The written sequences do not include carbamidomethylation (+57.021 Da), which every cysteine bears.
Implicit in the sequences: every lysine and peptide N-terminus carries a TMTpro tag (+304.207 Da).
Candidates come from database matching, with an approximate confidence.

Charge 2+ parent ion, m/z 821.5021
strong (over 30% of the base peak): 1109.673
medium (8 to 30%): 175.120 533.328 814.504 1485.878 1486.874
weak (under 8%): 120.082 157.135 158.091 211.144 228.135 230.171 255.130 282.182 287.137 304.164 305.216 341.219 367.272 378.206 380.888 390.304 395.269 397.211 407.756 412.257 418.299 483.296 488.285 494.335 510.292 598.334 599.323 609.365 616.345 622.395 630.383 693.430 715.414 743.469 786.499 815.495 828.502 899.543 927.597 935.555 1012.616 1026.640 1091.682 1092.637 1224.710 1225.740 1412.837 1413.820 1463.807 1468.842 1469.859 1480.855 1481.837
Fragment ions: 158.091 = y(1)-17, 175.120 = y(1), 211.144 = int(PL), 228.135 = int(VQ), 282.182 = int(PLA), 287.137 = y(2)-17, 304.164 = y(2), 305.216 = tag ion, 341.219 = int(LVQ), 390.304 = a(1), 395.269 = int(PLAL), 397.211 = int(DPLA), 412.257 = int(ALVQ), 418.299 = b(1), 488.285 = y(4), 494.335 = int(PLALV), 533.328 = b(2), 598.334 = y(5)-18, 599.323 = y(5)-17, 616.345 = y(5), 622.395 = int(PLALVQ), 630.383 = b(3), 715.414 = y(6), 743.469 = b(4), 814.504 = b(5), 828.502 = y(7), 899.543 = y(8), 927.597 = b(6), 1012.616 = y(9), 1026.640 = b(7), 1091.682 = y(10)-18, 1092.637 = y(10)-17, 1109.673 = y(10), 1224.710 = y(11), 1225.740 = b(9)
Sequence: IDPLALVQAIER 99%
PTMs: only the fixed ones; Chemical formula: C68[13C]7H129N17[15N]2O21; Calculated mass: 1640.9786 Da; Precursor mass error: +6.7 ppm; Share of listed intensity explained: 73%; Protein match: E3 ubiquitin-protein ligase TRIP12 (Trip12, G5E870); Protein positions: 1322-1333; Precursor neutral mass: 1640.990 Da; Residues the ladder does not order: none

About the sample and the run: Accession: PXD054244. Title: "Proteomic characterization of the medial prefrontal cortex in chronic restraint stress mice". The biological source of the sample is Mus musculus. Recorded for this sample: material: medial prefrontal cortex. The proteins underwent trypsin digestion. What were the spectra measured on? Orbitrap Fusion Lumos.